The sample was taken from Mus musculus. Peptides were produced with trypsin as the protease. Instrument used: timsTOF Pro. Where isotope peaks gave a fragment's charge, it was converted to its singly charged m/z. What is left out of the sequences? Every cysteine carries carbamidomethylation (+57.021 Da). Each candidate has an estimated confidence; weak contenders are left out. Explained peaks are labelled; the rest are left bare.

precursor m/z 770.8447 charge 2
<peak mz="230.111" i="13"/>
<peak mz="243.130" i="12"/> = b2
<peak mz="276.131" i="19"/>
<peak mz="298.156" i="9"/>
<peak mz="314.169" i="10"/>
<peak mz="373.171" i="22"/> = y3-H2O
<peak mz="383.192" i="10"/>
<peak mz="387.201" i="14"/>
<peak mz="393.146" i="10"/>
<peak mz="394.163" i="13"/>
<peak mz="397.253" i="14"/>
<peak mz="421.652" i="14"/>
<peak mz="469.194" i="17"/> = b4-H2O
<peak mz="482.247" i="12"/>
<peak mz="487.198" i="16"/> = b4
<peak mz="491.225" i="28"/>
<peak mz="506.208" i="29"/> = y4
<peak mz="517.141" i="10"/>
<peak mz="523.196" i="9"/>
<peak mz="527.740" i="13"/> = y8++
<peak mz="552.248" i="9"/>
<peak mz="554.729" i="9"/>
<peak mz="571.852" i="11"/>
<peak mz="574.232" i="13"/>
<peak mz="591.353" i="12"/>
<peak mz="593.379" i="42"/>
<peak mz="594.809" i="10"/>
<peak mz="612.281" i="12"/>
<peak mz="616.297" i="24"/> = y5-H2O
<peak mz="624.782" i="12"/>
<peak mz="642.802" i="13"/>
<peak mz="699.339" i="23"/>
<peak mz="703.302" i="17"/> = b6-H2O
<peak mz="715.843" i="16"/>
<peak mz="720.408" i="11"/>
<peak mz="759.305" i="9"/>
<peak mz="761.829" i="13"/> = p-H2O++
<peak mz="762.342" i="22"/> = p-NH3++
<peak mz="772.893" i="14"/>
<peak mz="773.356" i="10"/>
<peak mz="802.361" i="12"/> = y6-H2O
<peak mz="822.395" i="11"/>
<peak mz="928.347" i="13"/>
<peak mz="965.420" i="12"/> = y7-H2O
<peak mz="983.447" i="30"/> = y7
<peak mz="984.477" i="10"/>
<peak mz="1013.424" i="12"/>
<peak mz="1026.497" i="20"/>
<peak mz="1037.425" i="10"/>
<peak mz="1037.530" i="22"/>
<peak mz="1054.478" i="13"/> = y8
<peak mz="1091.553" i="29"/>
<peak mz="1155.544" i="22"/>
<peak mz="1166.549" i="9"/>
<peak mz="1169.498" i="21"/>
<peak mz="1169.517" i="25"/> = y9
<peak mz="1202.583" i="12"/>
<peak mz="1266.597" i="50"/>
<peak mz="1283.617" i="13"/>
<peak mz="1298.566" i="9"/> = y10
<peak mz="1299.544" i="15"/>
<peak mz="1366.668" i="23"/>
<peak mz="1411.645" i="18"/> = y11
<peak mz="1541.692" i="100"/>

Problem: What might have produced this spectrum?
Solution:
* ELEDAYWKDEDK, probability 99%

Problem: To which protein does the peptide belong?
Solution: Coiled-coil domain-containing protein 124 (Ccdc124, Q9D8X2), residues 33 to 44.

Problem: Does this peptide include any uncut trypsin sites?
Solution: Total missed: 1 (after K8).

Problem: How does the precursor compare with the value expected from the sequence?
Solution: Since the calculated m/z is 770.8437, the error works out to +1.3 ppm.